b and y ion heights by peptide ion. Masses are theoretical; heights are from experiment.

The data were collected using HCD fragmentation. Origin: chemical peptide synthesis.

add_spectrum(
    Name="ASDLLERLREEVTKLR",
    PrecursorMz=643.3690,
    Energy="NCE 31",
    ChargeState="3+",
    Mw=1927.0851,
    mzs=[159.076, 175.119, 274.103, 288.203, 387.187, 500.271, 515.804, 517.346, 527.804, 572.346, 592.325, 616.414, 650.396, 656.846, 745.457, 771.460, 785.415, 820.952, 874.499, 877.494, 885.515],
    intensities=[141, 999, 257, 74, 139, 52, 91, 55, 258, 184, 294, 243, 369, 444, 108, 95, 62, 221, 101, 563, 74],
    label=["b2", "y1", "b3", "y2", "b4", "b5", "y8(2+)", "y4", "b9(2+)", "y9(2+)", "b10(2+)", "y5", "y10(2+)", "b11(2+)", "y6", "y12(2+)", "b7", "b14(2+)", "y7", "b15(2+)", "y14(2+)"]
)

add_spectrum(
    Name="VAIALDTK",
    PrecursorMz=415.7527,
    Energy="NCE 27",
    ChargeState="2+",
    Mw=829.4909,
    mzs=[147.113, 171.113, 248.160, 284.197, 330.700, 363.187, 476.271, 547.309, 660.393, 731.430],
    intensities=[139, 701, 328, 85, 135, 146, 283, 802, 999, 659],
    label=["y1", "b2", "y2", "b3", "y6(2+)", "y3", "y4", "y5", "y6", "y7"]
)

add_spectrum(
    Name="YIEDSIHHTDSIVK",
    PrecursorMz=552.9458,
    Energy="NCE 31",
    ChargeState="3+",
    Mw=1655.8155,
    mzs=[147.113, 246.181, 277.155, 446.297, 468.749, 525.291, 568.807, 626.320, 649.786, 662.372, 690.841, 747.383, 799.431, 936.490],
    intensities=[256, 115, 159, 36, 145, 52, 98, 234, 41, 90, 999, 369, 114, 114],
    label=["y1", "y2", "b2", "y4", "y8(2+)", "y9(2+)", "y10(2+)", "y11(2+)", "b11(2+)", "y6", "y12(2+)", "y13(2+)", "y7", "y8"]
)

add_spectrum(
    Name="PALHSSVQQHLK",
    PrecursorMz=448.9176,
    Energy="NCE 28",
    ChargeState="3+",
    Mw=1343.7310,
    mzs=[147.113, 169.097, 210.124, 253.640, 260.197, 282.181, 297.156, 327.190, 346.690, 376.724, 397.256, 410.719, 419.240, 420.240, 463.756, 474.749, 506.272, 525.314, 532.286, 543.278, 588.828, 593.304, 599.820, 624.346, 653.373, 752.441, 820.431, 839.473, 926.505, 948.490],
    intensities=[456, 399, 309, 254, 319, 91, 492, 95, 120, 108, 269, 133, 339, 193, 429, 113, 88, 286, 811, 479, 537, 210, 134, 999, 655, 250, 43, 221, 305, 187],
    label=["y1", "b2", "b4(2+)", "b5(2+)", "y2", "b3", "b6(2+)", "y5(2+)", "b7(2+)", "y6(2+)", "y3", "b8(2+)", "b4", "y7(2+)", "y8(2+)", "b9(2+)", "b5", "y4", "y9(2+)", "b10(2+)", "y10(2+)", "b6", "b11(2+)", "y11(2+)", "y5", "y6", "b8", "y7", "y8", "b9"]
)

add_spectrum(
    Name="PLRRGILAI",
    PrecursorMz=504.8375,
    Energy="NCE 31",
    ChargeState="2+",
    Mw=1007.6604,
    mzs=[132.102, 203.139, 211.144, 262.177, 290.688, 347.230, 367.245, 399.769, 403.772, 439.290, 456.311, 523.346, 642.430],
    intensities=[974, 999, 117, 152, 277, 141, 175, 228, 656, 781, 140, 125, 228],
    label=["y1", "y2", "b2", "b4(2+)", "b5(2+)", "b6(2+)", "b3", "y7(2+)", "b7(2+)", "b8(2+)", "y8(2+)", "b4", "y6"]
)

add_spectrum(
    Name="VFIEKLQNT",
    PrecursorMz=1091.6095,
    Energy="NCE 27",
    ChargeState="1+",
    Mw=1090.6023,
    mzs=[247.144, 360.228, 362.167, 489.271, 603.346, 617.366, 730.450, 732.389, 845.473, 858.508, 972.551, 992.541],
    intensities=[160, 185, 20, 340, 334, 238, 999, 186, 90, 589, 369, 22],
    label=["b2", "b3", "y3", "b4", "y5", "b5", "b6", "y6", "y7", "b7", "b8", "y8"]
)

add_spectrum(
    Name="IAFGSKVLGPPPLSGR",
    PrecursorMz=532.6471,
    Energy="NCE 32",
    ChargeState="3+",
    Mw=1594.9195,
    mzs=[175.119, 185.128, 232.140, 265.158, 313.685, 319.172, 332.197, 362.211, 390.722, 432.257, 476.250, 529.309, 560.846, 604.362, 626.362, 632.872, 639.384, 703.414, 706.406, 723.415, 741.925, 780.436, 873.519, 893.520, 992.589],
    intensities=[91, 540, 23, 21, 286, 69, 35, 263, 19, 58, 35, 864, 70, 100, 999, 170, 47, 142, 656, 585, 424, 797, 256, 581, 246],
    label=["y1", "b2", "y2", "y5(2+)", "y6(2+)", "y3", "b3", "y7(2+)", "y8(2+)", "y4", "b5", "y5", "y11(2+)", "y12(2+)", "y6", "y13(2+)", "b13(2+)", "b7", "y14(2+)", "y7", "y15(2+)", "y8", "b9", "y9", "y10"]
)

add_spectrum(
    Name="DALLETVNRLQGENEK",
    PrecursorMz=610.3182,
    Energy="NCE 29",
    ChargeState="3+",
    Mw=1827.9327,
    mzs=[147.113, 187.071, 276.155, 300.155, 390.198, 413.239, 487.257, 506.775, 542.282, 544.278, 576.262, 593.812, 644.336, 704.321, 708.857, 765.400, 817.405, 821.942, 1012.542, 1087.549],
    intensities=[43, 231, 27, 309, 42, 34, 17, 8, 16, 76, 58, 106, 406, 25, 999, 910, 20, 231, 8, 21],
    label=["y1", "b2", "y2", "b3", "y3", "b4", "y8(2+)", "b9(2+)", "b5", "y9(2+)", "y5", "y10(2+)", "y11(2+)", "y6", "y12(2+)", "y13(2+)", "y7", "y14(2+)", "b9", "y9"]
)

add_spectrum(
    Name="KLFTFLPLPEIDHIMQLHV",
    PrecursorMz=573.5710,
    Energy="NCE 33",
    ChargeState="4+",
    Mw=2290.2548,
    mzs=[118.086, 242.186, 255.145, 368.229, 375.731, 389.255, 424.257, 439.239, 444.564, 490.302, 496.288, 496.753, 514.610, 552.304, 553.295, 617.816, 627.328, 637.371, 666.342, 722.884, 740.412, 750.455, 771.411, 847.508, 877.471, 960.592, 992.498, 1105.582, 1331.678],
    intensities=[49, 17, 202, 32, 29, 28, 41, 29, 146, 45, 29, 11, 38, 10, 54, 71, 85, 379, 999, 73, 36, 449, 143, 10, 41, 28, 39, 27, 12],
    label=["y1", "b2", "y2", "y3", "b6(2+)", "b3", "b7(2+)", "y7(2+)", "y11(3+)", "b4", "y4", "y8(2+)", "y13(3+)", "y14(3+)", "y9(2+)", "y10(2+)", "y5", "b5", "y11(2+)", "y12(2+)", "y6", "b6", "y13(2+)", "b7", "y7", "b8", "y8", "y9", "y11"]
)

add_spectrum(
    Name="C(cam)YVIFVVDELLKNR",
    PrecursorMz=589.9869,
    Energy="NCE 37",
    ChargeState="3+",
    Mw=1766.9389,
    mzs=[175.119, 265.674, 289.162, 322.216, 324.101, 386.737, 417.257, 423.170, 444.251, 493.785, 530.341, 536.254, 543.319, 616.854, 643.425, 673.396, 683.322, 722.930, 772.468, 782.391, 887.495, 986.563, 1085.631, 1232.700, 1345.784],
    intensities=[145, 11, 187, 37, 728, 72, 325, 532, 152, 308, 430, 57, 213, 266, 365, 77, 43, 30, 492, 25, 959, 999, 399, 301, 19],
    label=["y1", "y4(2+)", "y2", "y5(2+)", "b2", "y6(2+)", "y3", "b3", "y7(2+)", "y8(2+)", "y4", "b4", "y9(2+)", "y10(2+)", "y5", "y11(2+)", "b5", "y12(2+)", "y6", "b6", "y7", "y8", "y9", "y10", "y11"]
)

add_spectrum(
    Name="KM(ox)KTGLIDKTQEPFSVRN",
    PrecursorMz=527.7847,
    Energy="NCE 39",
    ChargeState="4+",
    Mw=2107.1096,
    mzs=[133.061, 276.138, 289.162, 360.195, 388.230, 452.252, 475.262, 496.269, 516.279, 566.823, 622.331, 675.386, 695.374, 719.383, 848.426, 976.485],
    intensities=[514, 151, 71, 332, 217, 125, 999, 66, 61, 73, 682, 68, 156, 953, 100, 63],
    label=["y1", "b2", "y2", "y6(2+)", "y3", "b8(2+)", "y4", "b13(3+)", "y13(3+)", "b10(2+)", "y5", "b6", "b12(2+)", "y6", "y7", "y8"]
)

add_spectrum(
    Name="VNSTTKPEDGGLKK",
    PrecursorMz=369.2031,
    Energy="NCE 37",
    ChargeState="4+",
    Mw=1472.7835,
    mzs=[147.113, 214.119, 223.160, 251.671, 275.208, 301.151, 309.184, 388.292, 422.232, 445.313, 486.280, 502.335, 617.362, 728.394, 746.404, 843.457, 971.552],
    intensities=[372, 106, 78, 186, 334, 21, 30, 81, 271, 95, 74, 415, 328, 102, 175, 999, 33],
    label=["y1", "b2", "y4(2+)", "y5(2+)", "y2", "b3", "y6(2+)", "y3", "y8(2+)", "y4", "y9(2+)", "y5", "y6", "b7", "y7", "y8", "y9"]
)